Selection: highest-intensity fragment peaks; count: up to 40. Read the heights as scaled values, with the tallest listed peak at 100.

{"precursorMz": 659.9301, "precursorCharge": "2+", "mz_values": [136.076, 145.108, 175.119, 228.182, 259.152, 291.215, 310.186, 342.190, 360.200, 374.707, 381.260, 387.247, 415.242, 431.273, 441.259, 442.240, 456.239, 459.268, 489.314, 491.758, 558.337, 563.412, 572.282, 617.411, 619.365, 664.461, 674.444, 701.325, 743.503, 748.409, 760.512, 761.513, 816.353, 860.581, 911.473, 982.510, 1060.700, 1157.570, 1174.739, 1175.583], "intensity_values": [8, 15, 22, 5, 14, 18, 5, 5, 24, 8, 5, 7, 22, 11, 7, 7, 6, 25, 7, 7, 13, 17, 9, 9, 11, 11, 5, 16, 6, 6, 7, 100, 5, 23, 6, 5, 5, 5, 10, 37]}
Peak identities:
291.22	y1
563.41	y2
664.46	y3
761.51	y4
381.26	y4²⁺
860.58	y5
1060.70	y7
259.15	b1
360.20	b2
459.27	b3
558.34	b4
743.50	y4-H2O
342.19	b2-H2O
441.26	b3-H2O
442.24	b3-NH3
431.27	a3
145.11	tag ion
Best hit: (+144.10)-NTVVPTK(+144.10)K(+144.10)
Reliability: highly likely, 90%
Modified residues: an iTRAQ 4-plex tag on the N-terminus, an iTRAQ 4-plex tag on K7 and an iTRAQ 4-plex tag on K8; Formula: C51[13C]9H107N14[15N]3O15; Error: +8.4 ppm; Explained intensity: 57%; Bonds covered: 7 of 7; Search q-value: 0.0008; Protein match: Endoplasmic reticulum chaperone BiP (Hspa5, P20029); Protein positions: 441-448; Protein's organism: Mus musculus; Observed mass: 1317.846 Da

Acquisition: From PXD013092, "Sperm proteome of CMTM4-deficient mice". The specimen is from Mus musculus. Sample details: material: sperm; itraq mix: Cmtm4 knockout and wild type. Digestion was done with trypsin. Instrument: Q Exactive.